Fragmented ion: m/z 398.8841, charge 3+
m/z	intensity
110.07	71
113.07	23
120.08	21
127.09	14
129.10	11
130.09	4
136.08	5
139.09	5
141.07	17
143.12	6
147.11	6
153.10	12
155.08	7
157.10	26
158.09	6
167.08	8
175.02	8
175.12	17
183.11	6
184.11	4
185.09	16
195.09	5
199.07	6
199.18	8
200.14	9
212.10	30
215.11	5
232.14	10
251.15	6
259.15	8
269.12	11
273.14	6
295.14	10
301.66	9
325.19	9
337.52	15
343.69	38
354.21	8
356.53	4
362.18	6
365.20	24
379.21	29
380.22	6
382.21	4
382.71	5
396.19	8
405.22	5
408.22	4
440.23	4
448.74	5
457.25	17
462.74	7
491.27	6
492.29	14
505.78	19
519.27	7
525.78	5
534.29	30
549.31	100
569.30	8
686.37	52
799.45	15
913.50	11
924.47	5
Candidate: (+26.02)-TGPNLHGLFGR
Match probability: 85%
Competing matches: something else - 15%
Modifications: an acetaldehyde adduct on the N-terminus
Mass error: -0.1 ppm
Explained intensity: 73%
Bond coverage: 10 of 10
Neutral mass: 1193.630 Da
Peak labels: 110.07 [imm(H)], 120.08 [imm(F)], 127.09 [internal GP-CO], 155.08 [internal GP], 157.10 [a2], 158.09 [y1-NH3], 167.08 [b2-H2O], 175.12 [y1], 184.11 [internal PN-CO], 185.09 [b2], 195.09 [internal HG], 212.10 [internal PN], 215.11 [y2-NH3], 232.14 [y2], 251.15 [internal LH], 269.12 [internal GPN], 325.19 [internal PNL], 337.52 [y9 3+], 343.69 [y6 2+], 356.53 [y10 3+], 362.18 [y3-NH3], 379.21 [y3], 382.21 [internal GPNL], 396.19 [b4], 448.74 [y8-NH3 2+], 457.25 [y8 2+], 492.29 [y4], 505.78 [y9 2+], 519.27 [internal PNLHG], 525.78 [y10-NH3 2+], 534.29 [y10 2+], 549.31 [y5], 686.37 [y6], 799.45 [y7], 913.50 [y8]

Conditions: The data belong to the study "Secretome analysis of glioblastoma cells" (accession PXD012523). Origin (species): Homo sapiens. Sample details: strain: LN308 glioblastoma cell line; material: conditioned medium (secretome); medium: serum-free DMEM; extract: ethanol-precipitated proteins, tryptic digest. The sample was digested using trypsin. Instrument: Q Exactive; fragmentation: HCD.